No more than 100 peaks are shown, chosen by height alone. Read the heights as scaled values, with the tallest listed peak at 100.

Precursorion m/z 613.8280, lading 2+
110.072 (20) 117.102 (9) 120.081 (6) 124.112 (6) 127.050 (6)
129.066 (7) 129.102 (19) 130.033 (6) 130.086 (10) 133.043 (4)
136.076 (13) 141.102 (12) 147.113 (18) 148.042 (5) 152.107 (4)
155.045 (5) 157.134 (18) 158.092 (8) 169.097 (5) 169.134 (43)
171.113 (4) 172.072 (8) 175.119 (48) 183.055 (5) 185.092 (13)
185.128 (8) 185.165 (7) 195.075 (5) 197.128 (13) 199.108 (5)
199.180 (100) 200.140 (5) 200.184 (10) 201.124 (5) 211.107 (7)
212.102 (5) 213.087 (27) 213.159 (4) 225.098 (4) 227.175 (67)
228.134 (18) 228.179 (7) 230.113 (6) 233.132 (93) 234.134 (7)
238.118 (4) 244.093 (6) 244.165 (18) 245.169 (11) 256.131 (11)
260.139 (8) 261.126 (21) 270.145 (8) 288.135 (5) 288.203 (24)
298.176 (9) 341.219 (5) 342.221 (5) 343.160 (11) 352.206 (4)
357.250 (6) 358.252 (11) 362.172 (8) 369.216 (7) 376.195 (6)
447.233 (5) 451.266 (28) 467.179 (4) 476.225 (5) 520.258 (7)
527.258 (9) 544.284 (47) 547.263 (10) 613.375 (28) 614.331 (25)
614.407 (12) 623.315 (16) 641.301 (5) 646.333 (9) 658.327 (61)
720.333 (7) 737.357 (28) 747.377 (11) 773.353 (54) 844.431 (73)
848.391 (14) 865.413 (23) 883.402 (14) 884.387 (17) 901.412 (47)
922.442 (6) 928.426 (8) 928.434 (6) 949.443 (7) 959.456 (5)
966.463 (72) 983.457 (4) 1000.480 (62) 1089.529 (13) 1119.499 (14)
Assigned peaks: 175.119 y1 +R, 376.195 y3 +NS, 447.233 y4 +A, 544.284 y5 +P, 658.327 y6 +N, 773.353 y7 +D, 901.412 y8 +Q, 1000.480 y9 +V, 227.175 b2 +LI, 158.092 y1-NH3, 527.258 y5-NH3, 641.301 y6-NH3, 883.402 y8-H2O, 884.387 y8-NH3, 983.457 y9-NH3, 199.180 a2, 341.219 int IVQ, 343.160 int VQD, 200.184 a2 M+1, 228.179 b2 M+1
Candidate peptides: {"LIVQDNPANSR": 0.99}
Molecular formula: C51H87N17O18; Theoretical neutral mass: 1225.6415 Da; Error: -0.0 ppm; Bond coverage: 8 of 10; Protein: Uroporphyrinogen-III synthase (LOC126910906, A0A2H1VCC3); Neutral mass: 1225.641 Da

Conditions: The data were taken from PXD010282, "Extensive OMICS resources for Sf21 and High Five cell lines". Species in the dataset: Spodoptera frugiperda and Trichoplusia ni. Sample conditions: strain: Sf21; material: cells; extract: tryptic peptides, high pH reversed-phase prefractionated; method: MaxQuant Andromeda peak list, HCD FTMS. Enzyme used for proteolysis: trypsin. Fragments with a clear isotope pattern were recalculated as singly charged ions.